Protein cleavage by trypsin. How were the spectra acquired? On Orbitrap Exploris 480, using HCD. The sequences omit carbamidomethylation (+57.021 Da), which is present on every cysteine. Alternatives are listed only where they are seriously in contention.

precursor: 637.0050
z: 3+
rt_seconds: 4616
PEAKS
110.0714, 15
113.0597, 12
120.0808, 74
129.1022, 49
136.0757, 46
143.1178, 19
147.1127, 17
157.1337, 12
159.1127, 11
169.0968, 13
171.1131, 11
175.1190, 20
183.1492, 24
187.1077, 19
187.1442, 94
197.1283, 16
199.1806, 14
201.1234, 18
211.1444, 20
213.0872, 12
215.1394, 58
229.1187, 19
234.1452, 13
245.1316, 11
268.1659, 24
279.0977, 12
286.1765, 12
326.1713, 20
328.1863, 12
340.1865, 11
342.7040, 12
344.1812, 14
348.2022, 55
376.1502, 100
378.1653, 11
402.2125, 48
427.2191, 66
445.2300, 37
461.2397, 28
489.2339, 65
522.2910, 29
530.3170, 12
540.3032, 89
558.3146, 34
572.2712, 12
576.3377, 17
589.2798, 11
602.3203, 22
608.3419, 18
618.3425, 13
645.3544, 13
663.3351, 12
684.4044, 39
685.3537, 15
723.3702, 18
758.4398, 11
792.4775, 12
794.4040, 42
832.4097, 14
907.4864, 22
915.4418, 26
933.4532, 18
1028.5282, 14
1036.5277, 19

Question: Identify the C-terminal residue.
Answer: Lysine, symbol K.

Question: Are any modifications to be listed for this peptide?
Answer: No reportable modification.

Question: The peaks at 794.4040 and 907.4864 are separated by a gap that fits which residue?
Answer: The difference is 113.0824, which corresponds to leucine or isoleucine (L/I), residue mass 113.0841.

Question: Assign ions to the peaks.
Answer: y(1) 147.1127, y(2) 234.1452, y(5) 608.3419, y(6) 723.3702, y(7) 794.4040, y(8) 907.4864, y(9) 1036.5277, b(2) 187.1077, b(3) 286.1765, b(6) 663.3351, y(1)-H2O 129.1022, b(2)-H2O 169.0968, b(3)-H2O 268.1659, a(2) 159.1127, int(DPI) 326.1713, int(PIE) 340.1865, int(YDP) 376.1502, int(VYD) 378.1653, int(YDPI) 489.2339, imm F 120.0808, imm Y 136.0757

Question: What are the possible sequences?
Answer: VSVVYDPIEIADNFLSK
Chance of being right: 99%

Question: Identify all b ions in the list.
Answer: b2, b3 and b6.

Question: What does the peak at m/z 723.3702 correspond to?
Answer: Ion: y(6). m/z: 723.3702. Corresponds to the last 6 residues (DNFLSK), charge 1+.

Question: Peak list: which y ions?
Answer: y1, y2, y5, y6, y7, y8 and y9.